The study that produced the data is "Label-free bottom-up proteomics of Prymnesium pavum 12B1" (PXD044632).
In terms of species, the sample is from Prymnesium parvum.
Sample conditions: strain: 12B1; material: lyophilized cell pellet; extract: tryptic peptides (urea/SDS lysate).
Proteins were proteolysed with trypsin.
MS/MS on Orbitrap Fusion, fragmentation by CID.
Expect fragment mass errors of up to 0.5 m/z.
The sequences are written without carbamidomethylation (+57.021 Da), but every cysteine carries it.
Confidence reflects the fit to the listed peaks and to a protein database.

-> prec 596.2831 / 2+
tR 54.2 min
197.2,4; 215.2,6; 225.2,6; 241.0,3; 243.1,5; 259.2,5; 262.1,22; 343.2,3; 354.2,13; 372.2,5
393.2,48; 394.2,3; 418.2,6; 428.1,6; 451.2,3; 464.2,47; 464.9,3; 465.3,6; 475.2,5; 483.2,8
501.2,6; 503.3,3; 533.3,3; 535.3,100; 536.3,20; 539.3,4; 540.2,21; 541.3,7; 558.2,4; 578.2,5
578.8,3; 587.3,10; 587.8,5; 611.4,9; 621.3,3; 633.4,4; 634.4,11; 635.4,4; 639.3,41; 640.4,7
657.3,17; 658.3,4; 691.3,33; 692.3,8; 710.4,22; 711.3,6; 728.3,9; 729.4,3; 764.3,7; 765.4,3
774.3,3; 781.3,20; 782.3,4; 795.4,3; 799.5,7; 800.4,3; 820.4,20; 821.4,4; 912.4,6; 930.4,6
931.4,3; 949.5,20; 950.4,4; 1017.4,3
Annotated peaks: y2 at 262.1, y3 at 393.2, y4 at 464.2, y5 at 535.3, y6 at 634.4, y7 at 691.3, y8 at 820.4, y9 at 949.5, y9 2+ at 475.2, b2 at 243.1, b3 at 372.2, b4 at 501.2, b5 at 558.2, b6 at 657.3, b7 at 728.3, b8 at 799.5, b9 at 930.4, b10 at 1017.4, b2-H2O at 225.2, b3-H2O at 354.2, b4-H2O at 483.2, b5-H2O at 540.2, b6-H2O at 639.3, b7-H2O at 710.4, b8-H2O at 781.3, b9-H2O at 912.4, a2 at 215.2, parent-H2O 2+ at 587.3, y3 iso1 at 394.2, y5 iso1 at 536.3, b5-H2O iso1 at 541.3, y6 iso1 at 635.4, b6-H2O iso1 at 640.4, b6 iso1 at 658.3, y7 iso1 at 692.3, b7-H2O iso1 at 711.3, b7 iso1 at 729.4, b8-H2O iso1 at 782.3, b8 iso1 at 800.4, y8 iso1 at 821.4, y9 iso1 at 950.4
What it could be:
#1 ELEEGVAAMSR, high
Theoretical neutral mass: 1190.5601 Da
Bond coverage: 9 of 10
Observed mass: 1190.552 Da